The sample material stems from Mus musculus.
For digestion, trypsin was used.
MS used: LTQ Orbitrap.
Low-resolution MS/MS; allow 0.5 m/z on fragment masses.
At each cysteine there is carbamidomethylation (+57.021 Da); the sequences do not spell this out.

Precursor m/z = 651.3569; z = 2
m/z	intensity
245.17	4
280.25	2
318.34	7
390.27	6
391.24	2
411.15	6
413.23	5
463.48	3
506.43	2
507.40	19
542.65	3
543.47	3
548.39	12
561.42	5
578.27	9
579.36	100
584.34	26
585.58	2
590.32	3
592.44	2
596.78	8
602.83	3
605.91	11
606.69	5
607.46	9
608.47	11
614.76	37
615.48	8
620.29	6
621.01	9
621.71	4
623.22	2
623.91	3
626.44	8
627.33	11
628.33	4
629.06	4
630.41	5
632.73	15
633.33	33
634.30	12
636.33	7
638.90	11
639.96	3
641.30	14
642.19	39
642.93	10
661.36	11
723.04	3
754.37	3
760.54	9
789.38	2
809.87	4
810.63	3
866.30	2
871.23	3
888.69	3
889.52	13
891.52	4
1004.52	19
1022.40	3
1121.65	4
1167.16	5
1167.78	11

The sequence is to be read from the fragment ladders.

Precursor m/z 651.3569 at 2+ works out to 1300.699 Da neutral mass.

y series (read from the C-terminus; start 19.018, water plus a proton):
y? 411.15: +392.13 = a gap that this step does not resolve
y? 548.39: +137.24 = H
y? 661.36: +112.97 = L/I
y? 760.54: +99.18 = V
y? 889.52: +128.98 = E
y? 1004.52: +115.00 = D
y? 1167.78: +163.26 = Y
Beyond the last y ion, up to the whole peptide (MH+): 133.93 = a gap that this step does not resolve

b series (read from the N-terminus; start 1.007, a proton):
b? 413.23: +412.22 = a gap that this step does not resolve
b? 641.30: +228.07 = a gap consistent with D + L/I, or E + V, or M + P, or N + N
b? 754.37: +113.07 = L/I
b? 891.52: +137.15 = H
b? 1022.40: +130.88 = M
b? 1121.65: +99.25 = V
Delta (MH+ - H2O - last b): 162.05 = a gap that this step does not resolve

What the steps support is [gap 133.93]YDEVLHMV[gap 162.05]; they leave the rest open. L is written for L/I.

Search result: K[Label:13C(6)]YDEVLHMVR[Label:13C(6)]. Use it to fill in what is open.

133.93 = K[Label:13C(6)] (calculated 134.115)
162.05 = R[Label:13C(6)] (calculated 162.121)
The peptide's calculated mass is 1300.700 Da.

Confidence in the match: 99%
Fragment ions:
- 411.15: y3 +MVR[Label:13C(6)]
- 548.39: y4 +H
- 661.36: y5 +L
- 760.54: y6 +V
- 889.52: y7 +E
- 1004.52: y8 +D
- 1167.78: y9 +Y
- 584.34: y9++
- 413.23: b3 +K[Label:13C(6)]YD
- 641.30: b5 +EV
- 754.37: b6 +L
- 891.52: b7 +H
- 1022.40: b8 +M
- 1121.65: b9 +V
- 642.19: prec-H2O++